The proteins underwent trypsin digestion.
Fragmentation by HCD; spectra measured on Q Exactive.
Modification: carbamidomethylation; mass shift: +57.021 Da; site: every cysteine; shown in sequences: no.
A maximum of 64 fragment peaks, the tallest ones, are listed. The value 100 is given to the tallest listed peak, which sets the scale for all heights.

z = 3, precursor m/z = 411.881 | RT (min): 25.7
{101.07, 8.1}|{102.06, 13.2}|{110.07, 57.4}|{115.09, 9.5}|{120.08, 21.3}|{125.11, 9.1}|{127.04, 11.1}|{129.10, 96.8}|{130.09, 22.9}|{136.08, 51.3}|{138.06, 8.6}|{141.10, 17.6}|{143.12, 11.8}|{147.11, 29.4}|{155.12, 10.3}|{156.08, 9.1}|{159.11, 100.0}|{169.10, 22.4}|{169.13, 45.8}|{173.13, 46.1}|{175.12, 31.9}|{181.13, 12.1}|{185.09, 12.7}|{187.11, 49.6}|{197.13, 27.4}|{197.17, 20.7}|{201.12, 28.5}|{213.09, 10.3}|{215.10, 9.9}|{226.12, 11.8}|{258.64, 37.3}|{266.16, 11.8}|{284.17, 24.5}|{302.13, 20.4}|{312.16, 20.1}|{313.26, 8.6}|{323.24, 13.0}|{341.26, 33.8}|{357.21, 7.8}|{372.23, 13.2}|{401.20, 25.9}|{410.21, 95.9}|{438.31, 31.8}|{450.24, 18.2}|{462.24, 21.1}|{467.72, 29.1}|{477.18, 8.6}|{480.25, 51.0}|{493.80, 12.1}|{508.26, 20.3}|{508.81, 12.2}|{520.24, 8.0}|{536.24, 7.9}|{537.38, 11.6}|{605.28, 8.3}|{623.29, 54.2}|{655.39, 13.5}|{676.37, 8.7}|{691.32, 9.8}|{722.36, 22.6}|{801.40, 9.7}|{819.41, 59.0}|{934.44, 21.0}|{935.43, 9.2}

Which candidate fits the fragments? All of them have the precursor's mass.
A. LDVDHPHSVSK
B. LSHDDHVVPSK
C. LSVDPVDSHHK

C, which is LSVDPVDSHHK.

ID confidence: 0.99
Annotation: {"147.11": "y1", "284.17": "y2", "508.26": "y4", "623.29": "y5", "722.36": "y6", "819.41": "y7", "410.21": "y7++", "934.44": "y8", "467.72": "y8++", "201.12": "b2", "129.10": "y1-H2O", "130.09": "y1-NH3", "266.16": "y2-H2O", "605.28": "y5-H2O", "801.40": "y7-H2O", "401.20": "y7-H2O++", "173.13": "a2", "302.13": "int. SVD", "312.16": "int. VDP", "477.18": "int. DSHH", "536.24": "int. PVDSH", "110.07": "immonium H"}